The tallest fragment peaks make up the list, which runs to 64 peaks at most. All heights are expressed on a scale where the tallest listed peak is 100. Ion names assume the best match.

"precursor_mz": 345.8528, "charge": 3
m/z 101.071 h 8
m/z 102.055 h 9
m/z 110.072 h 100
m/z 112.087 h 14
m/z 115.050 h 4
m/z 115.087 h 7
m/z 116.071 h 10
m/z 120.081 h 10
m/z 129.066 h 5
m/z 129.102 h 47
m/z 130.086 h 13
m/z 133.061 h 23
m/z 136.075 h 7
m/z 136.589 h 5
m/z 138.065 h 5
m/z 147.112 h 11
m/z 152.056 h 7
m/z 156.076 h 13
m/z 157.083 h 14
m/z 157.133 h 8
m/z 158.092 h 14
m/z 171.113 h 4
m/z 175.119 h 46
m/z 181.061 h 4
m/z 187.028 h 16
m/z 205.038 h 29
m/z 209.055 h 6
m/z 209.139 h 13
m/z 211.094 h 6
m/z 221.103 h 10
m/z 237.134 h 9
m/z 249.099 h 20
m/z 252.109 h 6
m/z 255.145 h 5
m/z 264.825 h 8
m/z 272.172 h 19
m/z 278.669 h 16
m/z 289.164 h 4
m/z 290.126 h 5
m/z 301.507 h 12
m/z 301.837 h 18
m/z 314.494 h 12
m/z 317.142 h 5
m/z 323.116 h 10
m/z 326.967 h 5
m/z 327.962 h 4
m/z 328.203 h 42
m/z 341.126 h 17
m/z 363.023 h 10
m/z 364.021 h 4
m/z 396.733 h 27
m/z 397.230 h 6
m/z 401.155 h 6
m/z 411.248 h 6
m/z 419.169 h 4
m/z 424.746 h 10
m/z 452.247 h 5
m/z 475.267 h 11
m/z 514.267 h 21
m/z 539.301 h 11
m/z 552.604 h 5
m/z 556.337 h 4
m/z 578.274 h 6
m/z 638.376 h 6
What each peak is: 175.119 [y1] | 272.172 [y2] | 136.589 [y2²⁺] | 556.337 [y4] | 278.669 [y4²⁺] | 328.203 [y5²⁺] | 396.733 [y6²⁺] | 264.825 [y6³⁺] | 158.092 [y1-NH3] | 255.145 [y2-NH3] | 411.248 [y3-NH3] | 539.301 [y4-NH3] | 638.376 [y5-NH3] | 452.247 [y7-NH3²⁺] | 101.071 [imm. Q] | 110.072 [imm. H] | 112.087 [imm. R-NH3]
Ranking:
1) DQHVQRPR (good)
Elemental formula: C42H70N18O13 | Calculated mass: 1034.5370 Da | Precursor mass error: -0.4 ppm | Explained intensity: 40% | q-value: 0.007 | Stretches of unproven order: D1-Q2, Q5-R6

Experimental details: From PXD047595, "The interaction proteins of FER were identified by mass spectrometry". Material from Arabidopsis thaliana was analysed. Sample conditions: genotype: FER-GFP transgenic; treatment: FER-GFP pull-down. Proteins were digested with trypsin. Recorded with HCD fragmentation (instrument: Q Exactive Plus).